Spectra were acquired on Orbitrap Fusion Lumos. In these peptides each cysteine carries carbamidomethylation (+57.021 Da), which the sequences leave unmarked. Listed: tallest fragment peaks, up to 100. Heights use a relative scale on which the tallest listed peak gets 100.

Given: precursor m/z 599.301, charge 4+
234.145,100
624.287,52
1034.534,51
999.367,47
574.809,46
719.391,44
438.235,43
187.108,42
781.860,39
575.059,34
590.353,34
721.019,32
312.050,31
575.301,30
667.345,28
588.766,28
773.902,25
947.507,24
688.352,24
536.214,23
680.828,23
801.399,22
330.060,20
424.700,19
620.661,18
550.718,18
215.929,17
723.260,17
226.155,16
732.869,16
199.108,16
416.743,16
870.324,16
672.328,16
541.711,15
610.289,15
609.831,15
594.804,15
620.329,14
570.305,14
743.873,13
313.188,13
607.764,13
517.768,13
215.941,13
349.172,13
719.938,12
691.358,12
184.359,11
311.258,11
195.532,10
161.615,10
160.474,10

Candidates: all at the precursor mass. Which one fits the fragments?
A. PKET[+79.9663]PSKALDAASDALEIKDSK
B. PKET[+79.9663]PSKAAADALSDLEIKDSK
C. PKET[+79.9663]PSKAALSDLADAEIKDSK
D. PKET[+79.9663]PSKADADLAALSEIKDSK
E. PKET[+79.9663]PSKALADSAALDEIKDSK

(B)
Matched b and y ions per candidate: 12 for A, 20 for B, 10 for C, 10 for D and 11 for E.

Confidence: probable
Runners-up: PKETPS[+79.9663]KAAADALSDLEIKDSK: outside chance
Peak labels for the leading candidate:
234.145  y2
349.172  y3
590.353  y5
719.391  y6
416.743  y7 2+
947.507  y8
1034.534  y9
517.768  y9 2+
609.831  y11 2+
667.345  y12 2+
773.902  y15 2+
620.329  y18 3+
226.155  b2
536.214  b4
424.700  b7 2+
588.766  b11 2+
624.287  b12 2+
680.828  b13 2+
781.860  b15 2+
721.019  b20 3+
438.235  b4-H3PO4
575.301  b12-H3PO4 2+
732.869  b15-H3PO4 2+
574.809  parent-H3PO4 4+
594.804  parent-H2O 4+
313.188  internal PSK
575.059  parent-H3PO4 4+ M+1
620.661  y18 3+ M+1